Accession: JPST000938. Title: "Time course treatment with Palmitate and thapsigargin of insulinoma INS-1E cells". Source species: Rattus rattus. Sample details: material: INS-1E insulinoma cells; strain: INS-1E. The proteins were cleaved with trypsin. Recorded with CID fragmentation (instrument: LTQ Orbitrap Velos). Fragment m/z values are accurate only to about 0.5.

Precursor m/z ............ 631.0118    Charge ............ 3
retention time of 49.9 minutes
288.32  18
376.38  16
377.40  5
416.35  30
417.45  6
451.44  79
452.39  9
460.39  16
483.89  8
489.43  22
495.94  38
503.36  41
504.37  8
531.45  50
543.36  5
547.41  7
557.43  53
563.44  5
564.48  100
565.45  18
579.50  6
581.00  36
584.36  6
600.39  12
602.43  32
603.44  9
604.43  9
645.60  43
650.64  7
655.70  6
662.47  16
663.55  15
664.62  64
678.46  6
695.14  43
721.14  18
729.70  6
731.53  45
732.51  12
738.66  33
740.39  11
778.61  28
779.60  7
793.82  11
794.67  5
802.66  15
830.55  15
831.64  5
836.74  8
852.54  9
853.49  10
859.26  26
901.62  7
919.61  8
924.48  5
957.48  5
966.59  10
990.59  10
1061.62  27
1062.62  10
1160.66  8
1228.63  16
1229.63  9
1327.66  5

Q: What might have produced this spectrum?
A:
  [iTRAQ8plex]-EIDQEAAVEVSQLR | 90%

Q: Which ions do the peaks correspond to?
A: 288.32 [y2], 416.35 [y3], 417.45 [y3 iso1], 451.44 [y8(2+)], 460.39 [b5(2+)], 495.94 [b6(2+)], 503.36 [y4], 504.37 [y4 iso1], 531.45 [b7(2+)], 547.41 [b2], 581.00 [b8(2+)], 584.36 [y5-18], 602.43 [y5], 603.44 [y5 iso1], 645.60 [b9(2+)], 662.47 [b3], 695.14 [b10(2+)], 731.53 [y6], 732.51 [y6 iso1], 738.66 [b11(2+)], 802.66 [b12(2+)], 830.55 [y7], 831.64 [y7 iso1], 859.26 [b13(2+)], 901.62 [y8], 919.61 [b5], 990.59 [b6], 1061.62 [b7], 1062.62 [b7 iso1], 1160.66 [b8], 1327.66 [y12-17]

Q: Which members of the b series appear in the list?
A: b2, b3, b5, b6, b7, b8, b9, b10, b11, b12 and b13.

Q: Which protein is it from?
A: Cytochrome b-c1 complex subunit Rieske, mitochondrial (Uqcrfs1, P20788, Rattus norvegicus), residues 183 to 196.

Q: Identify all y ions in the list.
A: y2, y3, y4, y5, y6, y7 and y8.